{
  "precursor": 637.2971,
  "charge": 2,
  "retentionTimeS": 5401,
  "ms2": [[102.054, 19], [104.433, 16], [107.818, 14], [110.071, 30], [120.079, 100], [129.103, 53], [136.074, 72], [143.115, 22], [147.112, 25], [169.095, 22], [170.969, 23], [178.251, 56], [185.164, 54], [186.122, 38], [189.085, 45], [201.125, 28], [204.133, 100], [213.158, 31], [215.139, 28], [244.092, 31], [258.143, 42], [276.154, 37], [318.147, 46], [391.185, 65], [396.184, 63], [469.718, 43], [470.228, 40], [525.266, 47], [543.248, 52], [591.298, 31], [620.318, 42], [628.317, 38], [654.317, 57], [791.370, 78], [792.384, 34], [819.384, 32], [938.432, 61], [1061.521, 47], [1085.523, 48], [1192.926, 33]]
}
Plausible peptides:
  STFFHETGYGK, high, 99%
Modifications: none
Molecular formula: C59H80N14O18
Calculated mass: 1272.5775 Da
Mass error: +1.7 ppm
Backbone bonds with an ion: 6 of 10
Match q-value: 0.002
Cleavage: one end was not made by the enzyme
Order not shown by the fragments: S1-T2, H5-E6, T7-Y9
Peak labels: imm E = 102.054; imm H = 110.071; imm F = 120.079; y_1-H2O = 129.103; imm Y = 136.074; y_1 = 147.112; y_2-H2O = 186.122; b_2 = 189.085; y_2 = 204.133; b_3-H2O = 318.147; y_7 2+ = 396.184; y_8 2+ = 469.718; y_5 = 525.266; y_9 2+ = 543.248; y_7 = 791.370; y_8 = 938.432

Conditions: Recorded for this sample: organism: Saccharomyces cerevisiae. Protease: trypsin. The data were collected using HCD fragmentation.